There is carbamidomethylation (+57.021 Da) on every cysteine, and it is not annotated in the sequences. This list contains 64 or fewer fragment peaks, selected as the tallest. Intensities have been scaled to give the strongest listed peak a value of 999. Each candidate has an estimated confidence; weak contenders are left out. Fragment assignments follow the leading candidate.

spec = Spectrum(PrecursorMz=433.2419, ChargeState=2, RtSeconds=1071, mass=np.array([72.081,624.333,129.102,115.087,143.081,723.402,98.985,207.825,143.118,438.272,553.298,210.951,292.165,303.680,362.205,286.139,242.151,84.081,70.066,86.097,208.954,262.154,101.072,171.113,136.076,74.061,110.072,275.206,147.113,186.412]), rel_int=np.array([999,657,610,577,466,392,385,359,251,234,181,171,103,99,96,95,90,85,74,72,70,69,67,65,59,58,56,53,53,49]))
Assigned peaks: 72.081 (imm(V)), 84.081 (imm(K-NH3)), 115.087 (a2), 129.102 (y1-H2O), 136.076 (imm(Y)), 143.081 (b2), 143.118 (internal AV-CO), 147.113 (y1), 171.113 (internal AV), 242.151 (b3), 275.206 (y2), 286.139 (internal VAD), 292.165 (internal YK), 362.205 (y6++), 438.272 (y3), 553.298 (y4), 624.333 (y5), 723.402 (y6)
Candidate: AAVADYKK
Certainty: 0.99
Mods: none
Chemical formula: C39H64N10O12
Intensity explained: 77%
Cleavages seen: 6 of 7
Order taken from the database: none

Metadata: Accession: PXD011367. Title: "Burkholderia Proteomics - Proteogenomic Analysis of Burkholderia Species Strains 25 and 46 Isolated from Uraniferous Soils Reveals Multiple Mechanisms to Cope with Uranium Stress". Sample species: Burkholderia sp. H5.7(2011). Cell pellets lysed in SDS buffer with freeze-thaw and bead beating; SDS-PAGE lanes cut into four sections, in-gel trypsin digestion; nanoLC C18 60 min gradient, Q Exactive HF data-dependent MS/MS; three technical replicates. Conditions of this sample: strain: SRS-46; genome: SAMN08567954; material: cells; treatment: untreated (no uranium); dose: 0 µM uranium; time: 1 day; medium: 4 M medium with 0.04% yeast extract. The proteins had been digested by trypsin.